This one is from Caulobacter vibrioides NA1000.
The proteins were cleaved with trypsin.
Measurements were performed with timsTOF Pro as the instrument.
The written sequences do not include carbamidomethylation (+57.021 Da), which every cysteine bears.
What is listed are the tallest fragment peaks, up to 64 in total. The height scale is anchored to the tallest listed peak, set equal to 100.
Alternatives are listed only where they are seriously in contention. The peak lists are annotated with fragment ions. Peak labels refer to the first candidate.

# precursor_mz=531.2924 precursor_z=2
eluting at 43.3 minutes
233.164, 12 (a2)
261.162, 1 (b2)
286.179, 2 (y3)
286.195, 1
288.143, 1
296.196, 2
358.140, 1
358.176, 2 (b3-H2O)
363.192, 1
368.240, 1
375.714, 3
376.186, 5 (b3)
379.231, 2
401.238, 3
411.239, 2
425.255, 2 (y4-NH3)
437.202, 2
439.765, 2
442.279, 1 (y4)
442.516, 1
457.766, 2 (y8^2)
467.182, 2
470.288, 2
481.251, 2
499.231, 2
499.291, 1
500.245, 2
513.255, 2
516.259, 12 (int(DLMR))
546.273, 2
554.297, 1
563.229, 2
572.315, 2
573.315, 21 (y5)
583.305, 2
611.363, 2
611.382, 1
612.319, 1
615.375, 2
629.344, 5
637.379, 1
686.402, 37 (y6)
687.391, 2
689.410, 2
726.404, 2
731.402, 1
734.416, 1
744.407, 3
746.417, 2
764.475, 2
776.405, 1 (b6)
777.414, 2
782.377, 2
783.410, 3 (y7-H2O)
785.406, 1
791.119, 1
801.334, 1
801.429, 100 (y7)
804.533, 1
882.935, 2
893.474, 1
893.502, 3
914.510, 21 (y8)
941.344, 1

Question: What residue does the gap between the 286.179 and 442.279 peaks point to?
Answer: The separation is 156.100, consistent with arginine (R) at residue mass 156.101.

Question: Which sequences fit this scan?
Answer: FLDLMRPLG
Confidence: high, 99%